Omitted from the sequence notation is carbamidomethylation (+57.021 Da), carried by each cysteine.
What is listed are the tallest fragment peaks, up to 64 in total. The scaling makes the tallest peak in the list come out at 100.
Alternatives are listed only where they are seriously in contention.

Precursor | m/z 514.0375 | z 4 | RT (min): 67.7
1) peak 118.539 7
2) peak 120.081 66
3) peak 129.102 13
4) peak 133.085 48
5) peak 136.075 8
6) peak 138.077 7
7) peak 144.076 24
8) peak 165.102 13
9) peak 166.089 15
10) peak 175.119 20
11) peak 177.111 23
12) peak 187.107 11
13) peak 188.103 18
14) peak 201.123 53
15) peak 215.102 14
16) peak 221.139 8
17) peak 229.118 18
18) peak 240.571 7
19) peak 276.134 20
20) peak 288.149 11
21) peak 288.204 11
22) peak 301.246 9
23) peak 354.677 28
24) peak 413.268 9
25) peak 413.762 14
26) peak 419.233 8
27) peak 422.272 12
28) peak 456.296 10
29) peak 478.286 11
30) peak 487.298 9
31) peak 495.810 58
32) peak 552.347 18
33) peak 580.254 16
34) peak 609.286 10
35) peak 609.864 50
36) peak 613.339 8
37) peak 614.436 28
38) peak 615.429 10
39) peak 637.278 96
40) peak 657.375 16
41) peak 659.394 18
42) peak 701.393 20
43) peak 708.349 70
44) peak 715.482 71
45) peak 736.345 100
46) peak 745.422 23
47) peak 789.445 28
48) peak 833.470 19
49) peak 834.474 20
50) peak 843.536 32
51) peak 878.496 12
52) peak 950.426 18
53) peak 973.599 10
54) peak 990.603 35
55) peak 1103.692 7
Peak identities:
y1+ 175.119
y2+ 288.204
y5+ 614.436
y6+ 715.482
y7+ 843.536
y7++ 422.272
y8+ 990.603
y8++ 495.810
y9+ 1103.692
y9++ 552.347
y10++ 609.864
y11++ 659.394
b2+ 288.149
b4+ 580.254
b5+ 637.278
b6+ 736.345
b8+ 950.426
y7-H2O++ 413.268
y7-NH3++ 413.762
y8-NH3+ 973.599
y8-NH3++ 487.298
a6+ 708.349
int VD-CO 187.107
int TV 201.123
int VD 215.102
int DI 229.118
int FQ 276.134
Imm-F 120.081
Imm-Y 136.075
Match: MRYEGVVDIFQTVKVLR
Assignment confidence: 99%
Runners-up: none close
Theoretical neutral mass: 2052.1190 Da
Error: +0.9 ppm
Order not shown by the fragments: M1-R2, Y3-E4, V13-V15

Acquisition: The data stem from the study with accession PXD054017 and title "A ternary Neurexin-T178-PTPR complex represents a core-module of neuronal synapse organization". The study's record names Mus musculus and Rattus norvegicus. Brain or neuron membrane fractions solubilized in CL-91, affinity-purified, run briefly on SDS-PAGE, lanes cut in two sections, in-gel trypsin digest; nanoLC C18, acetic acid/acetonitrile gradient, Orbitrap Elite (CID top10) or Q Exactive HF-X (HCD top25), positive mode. For digestion, trypsin was used.